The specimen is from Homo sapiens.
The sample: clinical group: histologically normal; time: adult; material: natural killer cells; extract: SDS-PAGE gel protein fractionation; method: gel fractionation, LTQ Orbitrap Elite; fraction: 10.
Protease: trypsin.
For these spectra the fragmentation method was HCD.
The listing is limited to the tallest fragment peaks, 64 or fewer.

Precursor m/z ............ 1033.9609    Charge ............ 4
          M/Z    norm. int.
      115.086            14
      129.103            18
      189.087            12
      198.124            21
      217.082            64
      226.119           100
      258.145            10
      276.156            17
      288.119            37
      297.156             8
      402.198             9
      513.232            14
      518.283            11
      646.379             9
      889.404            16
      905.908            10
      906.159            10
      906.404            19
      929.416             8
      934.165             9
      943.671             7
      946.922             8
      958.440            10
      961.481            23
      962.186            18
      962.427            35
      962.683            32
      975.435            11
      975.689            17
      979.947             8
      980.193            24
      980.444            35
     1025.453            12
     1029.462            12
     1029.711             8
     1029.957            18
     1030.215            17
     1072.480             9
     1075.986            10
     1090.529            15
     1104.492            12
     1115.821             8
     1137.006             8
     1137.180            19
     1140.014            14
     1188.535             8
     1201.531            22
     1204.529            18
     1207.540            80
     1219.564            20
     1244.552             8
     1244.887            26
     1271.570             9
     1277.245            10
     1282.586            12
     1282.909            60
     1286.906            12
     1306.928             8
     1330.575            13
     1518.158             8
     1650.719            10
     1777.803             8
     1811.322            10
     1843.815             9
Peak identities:
y2 276.156
y4 518.283
y5 646.379
y8 961.481
y9 1090.529
y10 1219.564
y15 1777.803
y15^2 889.404
y16^2 946.922
y19^2 1140.014
y20^2 1204.529
y30^3 1207.540
y32^3 1282.586
y32^4 962.186
y33^4 979.947
b2 217.082
b3 288.119
b5 513.232
y1-H2O 129.103
y2-H2O 258.145
y25-NH3^2 1518.158
a2 189.087
p-H2O^4 1029.462
p-NH3^4 1029.711
int. APQ 297.156
y33^4 M+1 980.193
y33^4 M+2 980.444
p-NH3^4 M+1 1029.957
p-NH3^4 M+2 1030.215
Hits:
1) TDAPQPDVKEEEEEKEEEKDKGDEEEEGEEKLEEK (confidence 0.90)
Molecular formula: C169H266N42O78 | Theoretical neutral mass: 4131.8139 Da | Intensity explained: 49% | Species: Homo sapiens | Order taken from the database: T1-D2, P4-Q5, P6-K15, E17-K19, K21-E25, G28-E30, L32-E33, E34-K35